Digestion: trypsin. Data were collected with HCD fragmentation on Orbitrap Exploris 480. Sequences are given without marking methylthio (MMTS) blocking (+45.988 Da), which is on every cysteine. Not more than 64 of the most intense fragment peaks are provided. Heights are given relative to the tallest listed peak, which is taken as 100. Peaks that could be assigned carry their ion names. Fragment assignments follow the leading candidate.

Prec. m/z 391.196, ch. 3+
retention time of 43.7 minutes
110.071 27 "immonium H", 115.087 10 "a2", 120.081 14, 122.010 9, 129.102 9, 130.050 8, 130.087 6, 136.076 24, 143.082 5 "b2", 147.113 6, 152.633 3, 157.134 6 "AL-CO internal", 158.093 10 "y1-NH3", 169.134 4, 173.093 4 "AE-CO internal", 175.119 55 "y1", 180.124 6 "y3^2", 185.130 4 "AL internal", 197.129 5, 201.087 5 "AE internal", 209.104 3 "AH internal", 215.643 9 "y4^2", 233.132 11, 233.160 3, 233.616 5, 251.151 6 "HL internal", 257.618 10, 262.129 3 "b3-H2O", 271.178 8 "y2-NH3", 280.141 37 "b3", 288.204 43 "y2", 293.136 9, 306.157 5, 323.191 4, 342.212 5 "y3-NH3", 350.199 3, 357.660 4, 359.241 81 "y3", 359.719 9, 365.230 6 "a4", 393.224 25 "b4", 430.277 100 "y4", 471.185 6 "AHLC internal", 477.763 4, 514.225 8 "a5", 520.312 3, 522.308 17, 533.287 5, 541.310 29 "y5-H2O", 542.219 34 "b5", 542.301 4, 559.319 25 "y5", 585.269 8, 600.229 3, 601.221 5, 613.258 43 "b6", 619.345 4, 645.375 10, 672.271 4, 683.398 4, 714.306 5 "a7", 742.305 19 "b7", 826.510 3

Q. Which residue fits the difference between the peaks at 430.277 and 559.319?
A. The spacing of 129.042 matches glutamate (E), whose residue mass is 129.043.

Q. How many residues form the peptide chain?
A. Residue count: 11.

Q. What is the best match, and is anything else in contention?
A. AAHLCAEAALR
ID confidence: almost certain, 99%
Could also be: none

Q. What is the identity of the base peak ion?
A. The annotation at m/z 430.277 is y4, which stands for the last 4 residues (AALR), charge 1+.

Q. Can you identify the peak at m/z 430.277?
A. m/z 430.277, ion y4, the last 4 residues (AALR), charge 1+.

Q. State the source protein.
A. Proliferation-associated protein 2G4 (Pa2g4, Q6AYD3), residues 145 to 155.